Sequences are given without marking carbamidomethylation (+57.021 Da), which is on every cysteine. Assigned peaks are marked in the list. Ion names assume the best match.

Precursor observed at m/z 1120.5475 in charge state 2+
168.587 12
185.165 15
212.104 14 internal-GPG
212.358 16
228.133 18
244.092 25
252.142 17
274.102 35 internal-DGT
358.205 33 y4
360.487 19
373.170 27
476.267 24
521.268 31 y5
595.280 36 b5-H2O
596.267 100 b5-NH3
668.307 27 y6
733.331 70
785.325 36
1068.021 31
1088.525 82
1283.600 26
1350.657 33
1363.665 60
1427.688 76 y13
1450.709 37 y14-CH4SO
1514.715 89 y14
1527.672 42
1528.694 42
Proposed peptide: QQLNEISPYIDGTLM[+15.9949]YGPGK - strong
PTMs: oxidation on M15
Mass error: -1.2 ppm
Bonds covered: 5 of 19
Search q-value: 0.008
Organism: Mytilus edulis
Precursor neutral mass: 2239.080 Da
Residues the ladder does not order: Q1-I6, P8-L14, G17-K20

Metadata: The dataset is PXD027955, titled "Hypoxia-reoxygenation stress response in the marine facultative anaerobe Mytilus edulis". Source species: Mytilus edulis. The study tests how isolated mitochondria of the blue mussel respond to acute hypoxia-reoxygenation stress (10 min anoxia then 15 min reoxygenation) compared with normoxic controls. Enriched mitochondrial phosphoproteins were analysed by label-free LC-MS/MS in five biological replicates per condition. Conditions of this sample: material: digestive gland mitochondria; extract: phosphoprotein enrichment; treatment: hypoxia-reoxygenation (10 min anoxia, 15 min reoxygenation). The protease used was trypsin. What were the spectra measured on? Q Exactive.